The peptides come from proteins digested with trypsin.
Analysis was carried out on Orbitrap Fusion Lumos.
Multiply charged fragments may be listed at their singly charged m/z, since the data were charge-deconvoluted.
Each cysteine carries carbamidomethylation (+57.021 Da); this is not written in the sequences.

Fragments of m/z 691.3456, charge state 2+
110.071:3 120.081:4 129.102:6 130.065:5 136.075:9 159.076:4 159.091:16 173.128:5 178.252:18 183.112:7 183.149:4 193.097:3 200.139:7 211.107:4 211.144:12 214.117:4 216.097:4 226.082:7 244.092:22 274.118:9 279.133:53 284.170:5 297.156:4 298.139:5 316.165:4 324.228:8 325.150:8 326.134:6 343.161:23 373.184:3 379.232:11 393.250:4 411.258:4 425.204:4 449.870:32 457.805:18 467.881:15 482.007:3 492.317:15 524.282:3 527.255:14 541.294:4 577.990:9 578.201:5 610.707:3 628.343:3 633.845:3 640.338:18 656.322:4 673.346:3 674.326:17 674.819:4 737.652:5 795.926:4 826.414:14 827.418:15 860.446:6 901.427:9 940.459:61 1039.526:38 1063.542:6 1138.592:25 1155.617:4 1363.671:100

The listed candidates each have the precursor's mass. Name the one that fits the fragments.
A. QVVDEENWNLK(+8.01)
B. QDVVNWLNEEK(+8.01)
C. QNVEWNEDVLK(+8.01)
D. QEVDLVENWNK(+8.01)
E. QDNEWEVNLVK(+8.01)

Option: B; peptide: QDVVNWLNEEK(+8.01).

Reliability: 0.99
Fragment matches: 284.170 [y2] | 527.255 [y4] | 640.338 [y5] | 826.414 [y6] | 940.459 [y7] | 1039.526 [y8] | 1138.592 [y9] | 244.092 [b2] | 343.161 [b3] | 226.082 [b2-H2O] | 325.150 [b3-H2O] | 326.134 [b3-NH3] | 425.204 [b4-NH3] | 216.097 [a2] | 159.091 [imm. W]